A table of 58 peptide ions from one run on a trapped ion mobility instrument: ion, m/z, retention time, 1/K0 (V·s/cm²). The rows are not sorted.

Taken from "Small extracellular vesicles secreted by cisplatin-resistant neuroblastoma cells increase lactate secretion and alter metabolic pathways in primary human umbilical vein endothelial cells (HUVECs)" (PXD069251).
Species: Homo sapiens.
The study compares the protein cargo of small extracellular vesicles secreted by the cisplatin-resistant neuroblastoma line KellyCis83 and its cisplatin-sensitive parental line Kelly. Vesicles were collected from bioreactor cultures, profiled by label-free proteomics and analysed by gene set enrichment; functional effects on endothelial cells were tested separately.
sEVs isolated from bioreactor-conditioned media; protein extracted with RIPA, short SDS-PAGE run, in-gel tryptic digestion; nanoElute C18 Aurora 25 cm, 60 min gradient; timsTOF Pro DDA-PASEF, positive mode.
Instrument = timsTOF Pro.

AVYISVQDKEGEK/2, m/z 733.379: 15.8 min, 1/K0 1.011
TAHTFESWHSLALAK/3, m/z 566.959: 26.6 min, 1/K0 0.844
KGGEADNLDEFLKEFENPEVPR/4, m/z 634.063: 46.4 min, 1/K0 0.891
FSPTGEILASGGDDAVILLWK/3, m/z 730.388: 56.1 min, 1/K0 0.957
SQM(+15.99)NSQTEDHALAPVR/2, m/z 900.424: 12.9 min, 1/K0 1.123
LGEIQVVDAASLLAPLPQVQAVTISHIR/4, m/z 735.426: 56.4 min, 1/K0 0.967
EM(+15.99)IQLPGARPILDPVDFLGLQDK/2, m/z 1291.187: 53.9 min, 1/K0 1.303
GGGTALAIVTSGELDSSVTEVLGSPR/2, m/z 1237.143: 52.8 min, 1/K0 1.284
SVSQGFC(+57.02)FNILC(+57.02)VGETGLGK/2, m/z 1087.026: 51.6 min, 1/K0 1.190
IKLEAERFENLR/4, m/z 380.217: 24.0 min, 1/K0 0.737
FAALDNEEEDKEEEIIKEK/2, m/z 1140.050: 26.7 min, 1/K0 1.217
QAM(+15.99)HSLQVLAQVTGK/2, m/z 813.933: 26.0 min, 1/K0 1.125
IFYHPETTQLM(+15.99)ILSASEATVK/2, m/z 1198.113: 38.8 min, 1/K0 1.283
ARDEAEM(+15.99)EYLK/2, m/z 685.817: 12.7 min, 1/K0 0.960
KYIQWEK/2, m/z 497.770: 14.5 min, 1/K0 0.823
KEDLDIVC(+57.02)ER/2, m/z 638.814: 19.1 min, 1/K0 0.910
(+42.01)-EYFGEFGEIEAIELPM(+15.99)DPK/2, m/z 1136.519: 56.5 min, 1/K0 1.324
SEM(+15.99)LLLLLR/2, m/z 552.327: 44.2 min, 1/K0 0.887
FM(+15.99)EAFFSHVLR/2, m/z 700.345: 35.5 min, 1/K0 1.016
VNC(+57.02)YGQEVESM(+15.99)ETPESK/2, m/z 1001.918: 17.8 min, 1/K0 1.122
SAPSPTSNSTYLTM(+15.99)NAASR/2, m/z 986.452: 20.7 min, 1/K0 1.132
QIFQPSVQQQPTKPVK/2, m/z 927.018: 19.8 min, 1/K0 1.141
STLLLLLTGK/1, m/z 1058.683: 47.8 min, 1/K0 1.267
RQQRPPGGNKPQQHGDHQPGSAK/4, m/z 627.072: 7.9 min, 1/K0 0.901
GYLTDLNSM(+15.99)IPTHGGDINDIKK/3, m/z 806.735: 30.9 min, 1/K0 0.975
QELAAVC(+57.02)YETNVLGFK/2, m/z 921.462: 43.3 min, 1/K0 1.115
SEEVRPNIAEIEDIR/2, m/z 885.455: 31.6 min, 1/K0 1.095
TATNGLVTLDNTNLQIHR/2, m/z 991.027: 31.5 min, 1/K0 1.218
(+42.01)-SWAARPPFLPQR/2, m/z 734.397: 40.7 min, 1/K0 1.002
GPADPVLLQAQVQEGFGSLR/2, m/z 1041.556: 45.7 min, 1/K0 1.177
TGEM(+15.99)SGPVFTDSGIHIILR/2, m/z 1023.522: 39.7 min, 1/K0 1.174
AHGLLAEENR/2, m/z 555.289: 11.6 min, 1/K0 0.858
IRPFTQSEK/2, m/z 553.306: 11.4 min, 1/K0 0.879
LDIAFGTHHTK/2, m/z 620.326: 17.0 min, 1/K0 0.954
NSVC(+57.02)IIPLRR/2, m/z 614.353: 24.3 min, 1/K0 0.910
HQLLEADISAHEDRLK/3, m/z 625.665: 20.1 min, 1/K0 0.913
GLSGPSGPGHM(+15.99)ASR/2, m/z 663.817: 9.6 min, 1/K0 0.919
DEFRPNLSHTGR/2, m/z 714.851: 14.0 min, 1/K0 0.962
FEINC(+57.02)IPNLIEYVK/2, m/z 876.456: 53.4 min, 1/K0 1.103
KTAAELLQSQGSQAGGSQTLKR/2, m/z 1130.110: 17.8 min, 1/K0 1.257
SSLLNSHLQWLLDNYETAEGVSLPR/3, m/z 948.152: 52.4 min, 1/K0 0.986
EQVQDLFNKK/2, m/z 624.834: 21.0 min, 1/K0 0.931
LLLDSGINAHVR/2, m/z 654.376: 26.7 min, 1/K0 0.994
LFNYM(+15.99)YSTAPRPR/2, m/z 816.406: 23.0 min, 1/K0 1.070
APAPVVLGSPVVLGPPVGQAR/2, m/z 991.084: 43.9 min, 1/K0 1.164
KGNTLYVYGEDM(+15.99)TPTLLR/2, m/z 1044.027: 33.8 min, 1/K0 1.184
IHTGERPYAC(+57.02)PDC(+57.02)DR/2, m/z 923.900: 10.6 min, 1/K0 1.066
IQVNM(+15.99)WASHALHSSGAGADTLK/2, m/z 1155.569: 27.2 min, 1/K0 1.255
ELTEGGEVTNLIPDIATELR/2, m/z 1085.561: 53.6 min, 1/K0 1.195
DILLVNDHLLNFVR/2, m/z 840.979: 49.3 min, 1/K0 1.116
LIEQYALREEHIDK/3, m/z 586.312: 22.2 min, 1/K0 0.835
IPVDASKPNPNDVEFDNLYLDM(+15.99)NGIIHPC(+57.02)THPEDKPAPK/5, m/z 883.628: 35.2 min, 1/K0 1.090
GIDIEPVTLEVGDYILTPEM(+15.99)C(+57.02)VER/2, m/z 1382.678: 55.9 min, 1/K0 1.354
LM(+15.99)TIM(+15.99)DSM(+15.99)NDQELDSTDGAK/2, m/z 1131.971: 22.1 min, 1/K0 1.163
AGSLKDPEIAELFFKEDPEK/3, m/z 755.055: 40.1 min, 1/K0 0.994
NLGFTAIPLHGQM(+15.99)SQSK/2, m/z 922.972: 29.2 min, 1/K0 1.164
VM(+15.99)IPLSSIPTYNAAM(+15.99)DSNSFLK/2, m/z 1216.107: 46.4 min, 1/K0 1.274
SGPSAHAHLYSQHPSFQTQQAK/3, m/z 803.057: 13.3 min, 1/K0 0.966